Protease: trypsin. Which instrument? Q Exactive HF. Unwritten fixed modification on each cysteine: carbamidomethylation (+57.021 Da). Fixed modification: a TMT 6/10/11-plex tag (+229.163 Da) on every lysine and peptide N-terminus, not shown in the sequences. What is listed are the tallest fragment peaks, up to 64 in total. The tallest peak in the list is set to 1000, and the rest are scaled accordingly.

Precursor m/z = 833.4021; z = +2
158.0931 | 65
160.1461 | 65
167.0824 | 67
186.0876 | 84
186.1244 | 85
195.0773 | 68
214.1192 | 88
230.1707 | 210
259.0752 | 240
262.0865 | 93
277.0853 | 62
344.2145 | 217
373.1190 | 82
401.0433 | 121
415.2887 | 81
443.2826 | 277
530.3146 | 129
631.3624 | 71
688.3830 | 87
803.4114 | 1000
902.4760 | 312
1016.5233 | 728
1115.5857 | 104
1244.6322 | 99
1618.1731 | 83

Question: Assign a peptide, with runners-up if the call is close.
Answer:
1) NVSTGDVNVEM[Oxidation]NAA, 99%

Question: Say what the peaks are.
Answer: 158.0931 int(NA-CO); 186.0876 int(NA); 186.1244 int(VN-CO); 214.1192 int(VN); 230.1707 whole tag; 259.0752 int(EM[Oxidation]-H2O); 262.0865 int(M[Oxidation]N); 277.0853 int(EM[Oxidation]); 344.2145 b(1); 415.2887 a(2); 443.2826 b(2); 530.3146 b(3); 631.3624 b(4); 688.3830 b(5); 803.4114 b(6); 902.4760 b(7); 1016.5233 b(8); 1115.5857 b(9); 1244.6322 b(10)

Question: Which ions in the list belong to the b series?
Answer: b1, b2, b3, b4, b5, b6, b7, b8, b9 and b10.